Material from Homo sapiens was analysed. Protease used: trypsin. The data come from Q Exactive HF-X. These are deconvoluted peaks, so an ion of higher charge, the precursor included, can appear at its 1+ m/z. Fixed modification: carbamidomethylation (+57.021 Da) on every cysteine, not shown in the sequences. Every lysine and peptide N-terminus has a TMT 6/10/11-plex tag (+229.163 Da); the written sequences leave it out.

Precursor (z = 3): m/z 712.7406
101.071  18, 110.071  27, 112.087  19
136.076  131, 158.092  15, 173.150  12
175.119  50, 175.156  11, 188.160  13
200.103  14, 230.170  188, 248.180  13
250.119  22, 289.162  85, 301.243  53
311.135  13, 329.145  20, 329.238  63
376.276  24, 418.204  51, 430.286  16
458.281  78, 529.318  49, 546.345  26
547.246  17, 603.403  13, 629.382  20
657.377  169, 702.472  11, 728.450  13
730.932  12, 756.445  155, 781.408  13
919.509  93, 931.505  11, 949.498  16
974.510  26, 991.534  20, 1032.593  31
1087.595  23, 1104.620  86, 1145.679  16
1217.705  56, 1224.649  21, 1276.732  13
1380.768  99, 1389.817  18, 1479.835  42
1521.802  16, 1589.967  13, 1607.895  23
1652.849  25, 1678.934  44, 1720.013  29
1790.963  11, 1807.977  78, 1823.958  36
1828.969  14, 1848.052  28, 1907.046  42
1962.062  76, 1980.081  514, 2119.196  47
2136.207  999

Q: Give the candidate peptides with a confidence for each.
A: VEAQVYILSKEEGGR, 0.99

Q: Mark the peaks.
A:
101.071,Imm-Q
112.087,Imm-R-NH3
136.076,Imm-Y
158.092,y1-NH3+
175.119,y1+
200.103,int. AQ
230.170,tag ion
289.162,y3+
301.243,a1+
311.135,int. EAQ-H2O
329.145,int. EAQ
329.238,b1+
418.204,y4+
430.286,a2+
458.281,b2+
529.318,b3+
547.246,y5+
629.382,a4+
657.377,b4+
728.450,a5+
756.445,b5+
919.509,b6+
974.510,y7-NH3+
991.534,y7+
1032.593,b7+
1087.595,y8-NH3+
1104.620,y8+
1145.679,b8+
1217.705,y9+
1380.768,y10+
1479.835,y11+
1589.967,b10+
1607.895,y12+
1678.934,y13+
1790.963,y14-NH3+
1807.977,y14+
1848.052,b12+
2136.207,precursor+

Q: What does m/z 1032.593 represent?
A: Assignment for m/z 1032.593: b7+, i.e. the first 7 residues (VEAQVYI), charge 1+.

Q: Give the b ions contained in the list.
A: b1, b2, b3, b4, b5, b6, b7, b8, b10 and b12.